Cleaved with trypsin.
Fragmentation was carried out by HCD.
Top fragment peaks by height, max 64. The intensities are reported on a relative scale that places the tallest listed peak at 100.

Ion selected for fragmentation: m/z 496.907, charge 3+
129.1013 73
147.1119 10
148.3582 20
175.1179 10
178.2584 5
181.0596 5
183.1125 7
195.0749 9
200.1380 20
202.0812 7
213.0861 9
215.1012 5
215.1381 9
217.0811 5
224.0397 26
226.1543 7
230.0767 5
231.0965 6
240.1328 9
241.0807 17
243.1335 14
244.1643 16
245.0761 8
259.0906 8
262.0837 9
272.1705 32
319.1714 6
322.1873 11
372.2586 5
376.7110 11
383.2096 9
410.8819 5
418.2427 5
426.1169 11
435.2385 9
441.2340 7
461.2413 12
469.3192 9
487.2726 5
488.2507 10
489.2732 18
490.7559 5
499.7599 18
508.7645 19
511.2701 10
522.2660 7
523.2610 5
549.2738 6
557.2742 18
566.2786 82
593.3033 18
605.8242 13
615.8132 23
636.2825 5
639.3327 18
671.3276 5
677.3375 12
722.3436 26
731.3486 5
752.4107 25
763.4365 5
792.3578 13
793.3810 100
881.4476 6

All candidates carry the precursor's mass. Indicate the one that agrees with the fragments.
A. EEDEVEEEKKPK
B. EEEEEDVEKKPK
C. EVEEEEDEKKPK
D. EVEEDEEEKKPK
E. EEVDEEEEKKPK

E: EEVDEEEEKKPK.

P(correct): 0.99
Fragment annotation: y1-H2O+ at 129.1013, y1+ at 147.1119, y2-H2O+ at 226.1543, a2+ at 231.0965, b2-H2O+ at 241.0807, y2+ at 244.1643, b2+ at 259.0906, y3+ at 372.2586, y7-H2O++ at 435.2385, y8-H2O++ at 499.7599, y8++ at 508.7645, y9-H2O++ at 557.2742, y9++ at 566.2786, y10++ at 615.8132, y11-H2O++ at 671.3276